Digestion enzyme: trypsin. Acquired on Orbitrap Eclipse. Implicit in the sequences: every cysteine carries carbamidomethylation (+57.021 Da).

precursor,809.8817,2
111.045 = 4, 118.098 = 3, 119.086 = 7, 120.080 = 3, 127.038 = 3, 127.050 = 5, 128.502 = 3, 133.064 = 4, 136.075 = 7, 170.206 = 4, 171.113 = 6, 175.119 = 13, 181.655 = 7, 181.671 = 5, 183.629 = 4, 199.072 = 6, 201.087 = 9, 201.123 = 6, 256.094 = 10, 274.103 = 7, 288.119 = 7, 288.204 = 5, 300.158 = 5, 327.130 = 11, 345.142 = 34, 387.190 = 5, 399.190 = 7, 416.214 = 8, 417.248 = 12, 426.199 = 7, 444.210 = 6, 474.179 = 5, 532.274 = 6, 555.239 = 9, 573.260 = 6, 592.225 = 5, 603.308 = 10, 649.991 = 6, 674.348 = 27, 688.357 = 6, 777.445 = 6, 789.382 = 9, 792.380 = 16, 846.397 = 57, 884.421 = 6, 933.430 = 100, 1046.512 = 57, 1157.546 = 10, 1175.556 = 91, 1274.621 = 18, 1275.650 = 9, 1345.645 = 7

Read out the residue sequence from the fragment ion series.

The 2+ precursor ion, m/z 809.8817, has neutral mass 1617.749 Da.

From a start of water plus a proton (19.018), the y ions read from the C-terminal end:
y1 175.119: +156.101 = R
y2 288.204: +113.085 = L/I
y3 417.248: +129.044 = E
y4 532.274: +115.026 = D
y5 603.308: +71.034 = A
y6 674.348: +71.040 = A
y7 789.382: +115.034 = D
y8 846.397: +57.015 = G
y9 933.430: +87.033 = S
y10 1046.512: +113.082 = L/I
y11 1175.556: +129.044 = E
y12 1274.621: +99.065 = V
MH+ - last y ion: 344.14 = a gap of unknown composition

b ions in order from the N-terminus, measured from a proton (1.007):
b? 274.103: +273.096 = a gap that could be C(+57.02) + L/I, or S + W
b? 345.142: +71.039 = A
b? 444.210: +99.068 = V
b? 573.260: +129.050 = E

Sequence with mass gaps: [273.096]AVELSGDAADELR. Each L may be isoleucine.

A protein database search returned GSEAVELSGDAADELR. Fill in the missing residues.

273.096 Da is GSE, whose residues add up to 273.096.
Whole peptide: calculated 1617.748 Da, measured 1617.749.

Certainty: confident
Fragment matches: y1 175.119 | y2 288.204 | y3 417.248 | y4 532.274 | y5 603.308 | y6 674.348 | y7 789.382 | y8 846.397 | y9 933.430 | y10 1046.512 | y11 1175.556 | y12 1274.621 | b3 274.103 | b4 345.142 | b5 444.210 | b6 573.260 | y11-H2O 1157.546 | b2-H2O 127.050 | b3-H2O 256.094 | b4-H2O 327.130 | b5-H2O 426.199 | b6-H2O 555.239 | a5 416.214 | int. AV 171.113 | int. EA 201.087 | int. LS 201.123 | int. SEA 288.119 | int. EAV 300.158 | int. SEAV 387.190